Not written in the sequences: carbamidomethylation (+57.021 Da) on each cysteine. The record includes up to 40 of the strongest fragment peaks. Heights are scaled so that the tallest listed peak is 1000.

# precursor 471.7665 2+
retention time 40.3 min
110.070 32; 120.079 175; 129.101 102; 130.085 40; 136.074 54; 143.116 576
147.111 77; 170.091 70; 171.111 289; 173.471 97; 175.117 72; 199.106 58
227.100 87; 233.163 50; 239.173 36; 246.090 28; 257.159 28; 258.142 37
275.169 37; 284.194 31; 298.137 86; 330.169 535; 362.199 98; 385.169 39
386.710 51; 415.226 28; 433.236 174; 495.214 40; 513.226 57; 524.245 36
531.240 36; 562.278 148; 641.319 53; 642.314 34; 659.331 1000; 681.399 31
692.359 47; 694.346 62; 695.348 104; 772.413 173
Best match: GILPEASQK
Posterior probability: 0.99
Elemental formula: C41H71N11O14
Monoisotopic mass: 941.5182 Da
Mass error: +0.3 ppm
Explained intensity: 79%
Cleavages seen: 7 of 8
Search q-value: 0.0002
Order taken from the database: G1-I2
Explained peaks: y6 659.331, a2 143.116, y6 2+ 330.169, b2 171.111, y4 433.236, y7 772.413, y5 562.278, y1-H2O 129.101, y3 362.199, int. PE 227.100, int. PEA 298.137, y1 147.111, int. PE-CO 199.106, int. PEASQ 513.226, y6-H2O 641.319, y7 2+ 386.710, y1-NH3 130.085, int. PEAS 385.169, y2-NH3 258.142, y2 275.169, b3 284.194, y2-H2O 257.159, y4-H2O 415.226

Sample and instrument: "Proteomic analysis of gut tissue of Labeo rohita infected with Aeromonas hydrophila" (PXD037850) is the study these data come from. Sampled organism(s): Labeo rohita. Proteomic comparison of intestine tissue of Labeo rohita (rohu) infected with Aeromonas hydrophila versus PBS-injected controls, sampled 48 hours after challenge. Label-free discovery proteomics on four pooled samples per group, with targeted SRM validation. Recorded for this sample: material: intestine tissue; treatment: vehicle (PBS injection); time: 48 hours post infection. The sample was digested using trypsin. Fragment spectra were generated by HCD and measured on Orbitrap Fusion.